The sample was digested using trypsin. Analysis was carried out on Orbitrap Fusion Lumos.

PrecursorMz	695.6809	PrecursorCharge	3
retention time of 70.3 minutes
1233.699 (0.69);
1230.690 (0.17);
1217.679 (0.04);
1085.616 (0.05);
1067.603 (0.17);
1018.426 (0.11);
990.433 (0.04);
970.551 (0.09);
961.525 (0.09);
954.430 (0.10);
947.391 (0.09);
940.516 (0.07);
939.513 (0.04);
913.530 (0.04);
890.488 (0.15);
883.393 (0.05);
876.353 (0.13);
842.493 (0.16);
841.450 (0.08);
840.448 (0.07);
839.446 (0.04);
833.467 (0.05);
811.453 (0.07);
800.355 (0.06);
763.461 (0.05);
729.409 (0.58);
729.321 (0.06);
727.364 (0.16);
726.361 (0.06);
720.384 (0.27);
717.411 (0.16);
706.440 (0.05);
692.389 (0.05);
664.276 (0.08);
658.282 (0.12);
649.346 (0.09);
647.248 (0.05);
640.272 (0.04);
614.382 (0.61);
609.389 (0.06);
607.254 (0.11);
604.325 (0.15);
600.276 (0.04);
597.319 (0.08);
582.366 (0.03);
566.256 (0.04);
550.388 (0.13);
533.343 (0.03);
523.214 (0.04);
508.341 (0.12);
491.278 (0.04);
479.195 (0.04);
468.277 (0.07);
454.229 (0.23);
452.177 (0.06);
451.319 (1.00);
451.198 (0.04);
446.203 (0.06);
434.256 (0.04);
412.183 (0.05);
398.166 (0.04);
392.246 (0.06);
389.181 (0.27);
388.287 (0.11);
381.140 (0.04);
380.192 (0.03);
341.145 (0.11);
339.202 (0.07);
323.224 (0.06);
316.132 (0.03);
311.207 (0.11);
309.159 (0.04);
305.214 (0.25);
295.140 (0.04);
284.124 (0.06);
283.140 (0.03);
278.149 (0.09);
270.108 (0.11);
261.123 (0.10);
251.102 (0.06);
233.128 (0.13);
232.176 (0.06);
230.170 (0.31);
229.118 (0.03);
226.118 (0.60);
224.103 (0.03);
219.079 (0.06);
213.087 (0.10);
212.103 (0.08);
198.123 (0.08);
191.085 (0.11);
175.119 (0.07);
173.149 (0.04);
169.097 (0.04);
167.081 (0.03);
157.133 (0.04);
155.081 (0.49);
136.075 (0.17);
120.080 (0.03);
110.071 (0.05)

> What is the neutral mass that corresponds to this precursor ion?
Applying (m/z − 1.00728) × 3 yields 2084.021 Da.

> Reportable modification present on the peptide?
Yes: oxidation on M1 and a TMTpro tag on K17.

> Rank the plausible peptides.
* M[Oxidation]APYQGPDAAPGALDYK[TMTpro] (90%)
* MAP[Oxidation]YQGPDAAPGALDYK[TMTpro] (5%)
The site of the modification is ambiguous.

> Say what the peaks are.
136.08 imm(Y) | 155.08 b2-CH4SO | 191.09 a2 | 219.08 b2 | 226.12 int APG | 270.11 int GPD | 283.14 int QGP | 284.12 int PDA | 305.21 tag ion | 316.13 b3 | 339.20 int PGAL | 341.15 int GPDA | 389.18 int PYQ | 398.17 int QGPD | 446.20 int PYQG | 451.20 a4 | 451.32 y1 | 454.23 int PGALD | 479.20 b4 | 600.28 b6-CH4SO | 607.25 b5 | 614.38 y2 | 647.25 b6-NH3 | 658.28 int PYQGPD | 664.28 b6 | 729.41 y3 | 842.49 y4 | 876.35 b8 | 883.39 b9-CH4SO | 913.53 y5 | 947.39 b9 | 954.43 b10-CH4SO | 970.55 y6 | 990.43 a10 | 1018.43 b10 | 1067.60 y7

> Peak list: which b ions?
b2, b3, b4, b5, b6, b8, b9 and b10.

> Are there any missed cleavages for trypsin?
It has none.

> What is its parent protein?
Alpha-actinin-4 (Actn4, P57780), residues 884 to 900.